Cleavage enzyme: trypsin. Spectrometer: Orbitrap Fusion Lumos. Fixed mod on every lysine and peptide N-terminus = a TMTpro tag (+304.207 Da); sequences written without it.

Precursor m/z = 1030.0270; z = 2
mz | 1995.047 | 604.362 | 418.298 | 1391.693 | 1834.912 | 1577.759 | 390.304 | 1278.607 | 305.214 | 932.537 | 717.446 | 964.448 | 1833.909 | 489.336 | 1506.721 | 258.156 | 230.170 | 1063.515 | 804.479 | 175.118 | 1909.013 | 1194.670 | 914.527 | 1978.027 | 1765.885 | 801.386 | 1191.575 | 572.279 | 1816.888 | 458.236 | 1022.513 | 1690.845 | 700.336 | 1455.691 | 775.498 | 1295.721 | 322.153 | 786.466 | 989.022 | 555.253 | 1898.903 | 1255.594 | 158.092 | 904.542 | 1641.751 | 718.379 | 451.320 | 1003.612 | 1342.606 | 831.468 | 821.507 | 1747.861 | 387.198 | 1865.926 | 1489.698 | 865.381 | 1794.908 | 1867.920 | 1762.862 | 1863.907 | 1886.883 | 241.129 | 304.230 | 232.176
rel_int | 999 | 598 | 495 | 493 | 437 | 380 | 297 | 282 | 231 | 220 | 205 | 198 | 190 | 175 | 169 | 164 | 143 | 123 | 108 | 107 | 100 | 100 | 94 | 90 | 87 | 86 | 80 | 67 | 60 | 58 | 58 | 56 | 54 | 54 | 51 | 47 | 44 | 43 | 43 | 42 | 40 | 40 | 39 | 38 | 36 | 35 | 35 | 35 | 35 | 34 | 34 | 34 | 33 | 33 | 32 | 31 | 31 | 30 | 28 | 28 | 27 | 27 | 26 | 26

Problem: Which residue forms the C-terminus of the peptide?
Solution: Arginine, i.e. R.

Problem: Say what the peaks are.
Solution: 175.118 = y1+ | 322.153 = y2+ | 865.381 = y7+ | 1342.606 = y11+ | 1455.691 = y12+ | 1641.751 = y14+ | 418.298 = b1+ | 489.336 = b2+ | 604.362 = b3+ | 717.446 = b4+ | 804.479 = b5+ | 932.537 = b6+ | 1194.670 = b8+ | 1295.721 = b9+ | 158.092 = y1-NH3+ | 258.156 = y2-CH4SO+ | 387.198 = y3-CH4SO+ | 458.236 = y4-CH4SO+ | 572.279 = y5-CH4SO+ | 700.336 = y6-CH4SO+ | 801.386 = y7-CH4SO+ | 964.448 = y8-CH4SO+ | 1063.515 = y9-CH4SO+ | 555.253 = y9-H2O++ | 1191.575 = y10-CH4SO+ | 1278.607 = y11-CH4SO+ | 1391.693 = y12-CH4SO+ | 1506.721 = y13-CH4SO+ | 1577.759 = y14-CH4SO+ | 786.466 = b5-H2O+ | 914.527 = b6-H2O+ | 1867.920 = b14-NH3+ | 390.304 = a1+ | 904.542 = a6+ | 305.214 = intact tag

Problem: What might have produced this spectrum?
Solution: IADISQVYTQNAEM(+15.99)R
Probability correct: 0.98

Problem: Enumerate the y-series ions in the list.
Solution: y1, y2, y7, y11, y12 and y14.

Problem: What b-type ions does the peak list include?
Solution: b1, b2, b3, b4, b5, b6, b8 and b9.

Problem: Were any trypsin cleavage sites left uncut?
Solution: Zero missed sites.